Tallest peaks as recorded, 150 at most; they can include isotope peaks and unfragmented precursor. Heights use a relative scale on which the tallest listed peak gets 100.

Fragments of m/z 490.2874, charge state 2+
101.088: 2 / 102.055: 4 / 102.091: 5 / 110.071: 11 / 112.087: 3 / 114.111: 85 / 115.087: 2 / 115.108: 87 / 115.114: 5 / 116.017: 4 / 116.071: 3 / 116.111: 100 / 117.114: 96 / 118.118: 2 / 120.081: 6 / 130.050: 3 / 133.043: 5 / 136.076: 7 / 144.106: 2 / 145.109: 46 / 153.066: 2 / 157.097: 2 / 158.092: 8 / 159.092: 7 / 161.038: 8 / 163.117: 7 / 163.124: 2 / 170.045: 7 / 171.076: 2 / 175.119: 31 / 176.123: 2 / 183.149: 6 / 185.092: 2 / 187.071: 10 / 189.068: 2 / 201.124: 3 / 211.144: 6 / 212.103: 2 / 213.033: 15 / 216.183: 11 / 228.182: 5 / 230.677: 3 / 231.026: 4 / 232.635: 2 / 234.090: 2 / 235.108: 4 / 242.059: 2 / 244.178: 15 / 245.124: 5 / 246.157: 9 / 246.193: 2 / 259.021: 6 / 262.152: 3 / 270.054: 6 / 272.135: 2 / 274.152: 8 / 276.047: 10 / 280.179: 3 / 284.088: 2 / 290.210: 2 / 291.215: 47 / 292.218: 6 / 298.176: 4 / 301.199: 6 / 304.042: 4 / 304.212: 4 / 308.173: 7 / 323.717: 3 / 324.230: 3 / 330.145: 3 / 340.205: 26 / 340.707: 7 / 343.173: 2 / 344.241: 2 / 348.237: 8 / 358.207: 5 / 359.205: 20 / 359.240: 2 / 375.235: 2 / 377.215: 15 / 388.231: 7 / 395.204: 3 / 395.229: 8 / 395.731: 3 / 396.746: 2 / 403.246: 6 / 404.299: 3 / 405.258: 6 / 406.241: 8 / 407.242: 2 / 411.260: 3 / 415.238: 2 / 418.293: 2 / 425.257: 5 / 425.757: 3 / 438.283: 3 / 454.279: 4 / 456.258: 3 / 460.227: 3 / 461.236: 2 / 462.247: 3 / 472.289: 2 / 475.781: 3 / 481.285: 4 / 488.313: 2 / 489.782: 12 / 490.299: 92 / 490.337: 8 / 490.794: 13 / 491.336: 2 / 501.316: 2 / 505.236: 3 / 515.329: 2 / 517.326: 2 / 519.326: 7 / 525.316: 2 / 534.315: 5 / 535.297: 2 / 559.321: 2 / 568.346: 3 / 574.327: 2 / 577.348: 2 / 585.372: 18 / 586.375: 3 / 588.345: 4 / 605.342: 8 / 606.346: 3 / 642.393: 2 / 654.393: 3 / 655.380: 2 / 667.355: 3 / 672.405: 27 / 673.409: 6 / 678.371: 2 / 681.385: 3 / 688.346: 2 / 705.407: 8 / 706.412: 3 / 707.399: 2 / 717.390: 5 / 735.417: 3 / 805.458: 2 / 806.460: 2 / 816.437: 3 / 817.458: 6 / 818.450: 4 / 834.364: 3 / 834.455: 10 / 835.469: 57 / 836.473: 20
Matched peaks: 116.111 -> reporter ion, 117.114 -> reporter ion, 115.108 -> reporter ion, 114.111 -> reporter ion, 145.109 -> intact tag, 175.119 -> y1, 672.405 -> y6, 585.372 -> y5, 605.342 -> b4, 158.092 -> y1-NH3, 308.173 -> b1, 136.076 -> imm(Y), 673.409 -> y6 iso1, 358.207 -> y3-NH3, 245.124 -> y2-NH3, 115.114 -> reporter ion, 481.285 -> precursor-H2O(2+), 568.346 -> y5-NH3, 395.204 -> b2, 586.375 -> y5 iso1, 280.179 -> a1, 654.393 -> y6-H2O, 112.087 -> imm(R-NH3), 262.152 -> y2, 606.346 -> b4 iso1, 375.235 -> y3, 118.118 -> reporter ion iso1, 577.348 -> a4, 805.458 -> b6, 806.460 -> b6 iso1, 176.123 -> y1 iso1, 655.380 -> y6-NH3
First choice: (+144.10)-YSPILSR, probability 0.90
Explained intensity: 43% | Observed mass: 978.560 Da

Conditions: Origin (species): Mus musculus. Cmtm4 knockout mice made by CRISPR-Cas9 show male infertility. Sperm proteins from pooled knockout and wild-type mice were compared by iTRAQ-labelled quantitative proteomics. Conditions of this sample: material: sperm; itraq mix: Cmtm4 knockout and wild type. Enzyme used for proteolysis: trypsin. Instrument for these spectra: Q Exactive.